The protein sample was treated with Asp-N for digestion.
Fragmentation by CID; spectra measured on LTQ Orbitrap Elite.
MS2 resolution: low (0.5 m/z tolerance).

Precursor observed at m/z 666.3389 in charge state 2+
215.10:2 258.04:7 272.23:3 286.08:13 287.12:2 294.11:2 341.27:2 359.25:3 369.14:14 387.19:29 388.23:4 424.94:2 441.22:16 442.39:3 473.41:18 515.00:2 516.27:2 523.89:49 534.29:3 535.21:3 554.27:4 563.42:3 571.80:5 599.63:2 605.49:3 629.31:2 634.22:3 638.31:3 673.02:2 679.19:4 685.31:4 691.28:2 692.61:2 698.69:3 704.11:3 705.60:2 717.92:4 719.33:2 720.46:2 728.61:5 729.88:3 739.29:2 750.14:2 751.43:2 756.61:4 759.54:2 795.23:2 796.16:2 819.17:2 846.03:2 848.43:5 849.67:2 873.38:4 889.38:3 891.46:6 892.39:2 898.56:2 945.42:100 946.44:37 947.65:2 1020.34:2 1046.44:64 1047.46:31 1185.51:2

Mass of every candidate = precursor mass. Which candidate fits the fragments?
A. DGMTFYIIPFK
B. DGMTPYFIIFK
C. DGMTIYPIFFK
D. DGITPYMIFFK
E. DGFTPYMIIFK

D, which is DGITPYMIFFK. Series b and y, matched ions: 3 for A, 3 for B, 6 for C, 14 for D and 2 for E.

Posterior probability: 0.99
Peak labels: a_3 (258.04), b_3 (286.08), y_2 (294.11), a_4 (359.25), b_4-H2O (369.14), b_4 (387.19), b_4 isotope (388.23), y_3 (441.22), y_3 isotope (442.39), y_7^2+ (473.41), y_8^2+ (523.89), y_4 (554.27), b_6-H2O (629.31), y_5 (685.31), y_6 (848.43), b_8-H2O (873.38), b_8 (891.46), b_8 isotope (892.39), y_7 (945.42), y_7 isotope (946.44), y_8 (1046.44), y_8 isotope (1047.46), b_10 (1185.51)